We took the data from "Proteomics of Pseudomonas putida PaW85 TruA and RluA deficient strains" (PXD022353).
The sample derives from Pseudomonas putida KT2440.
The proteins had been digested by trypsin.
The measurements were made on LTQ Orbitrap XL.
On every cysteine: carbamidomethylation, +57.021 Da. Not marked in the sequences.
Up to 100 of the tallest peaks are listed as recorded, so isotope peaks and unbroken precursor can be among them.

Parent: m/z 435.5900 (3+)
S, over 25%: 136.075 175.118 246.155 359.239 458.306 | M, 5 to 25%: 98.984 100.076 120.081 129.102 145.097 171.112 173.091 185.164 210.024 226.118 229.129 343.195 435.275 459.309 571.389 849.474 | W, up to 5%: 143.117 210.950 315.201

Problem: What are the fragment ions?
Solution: 136.08 immonium Y, 143.12 int(AV-CO), 145.10 a2, 171.11 int(AV), 173.09 b2, 175.12 y1, 226.12 b3-H2O, 229.13 y2-NH3, 246.16 y2, 315.20 a4, 343.20 b4, 359.24 y3, 458.31 y4, 459.31 y4 iso1, 571.39 y5, 849.47 y7

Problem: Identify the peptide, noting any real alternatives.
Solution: ATAVIDYLVLAR
ID confidence: 0.99

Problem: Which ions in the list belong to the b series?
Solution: b2 and b4.

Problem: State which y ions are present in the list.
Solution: y1, y2, y3, y4, y5 and y7.

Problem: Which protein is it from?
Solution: Cell division protein ZapE (PP_2352, Q88KD8), residues 292 to 303.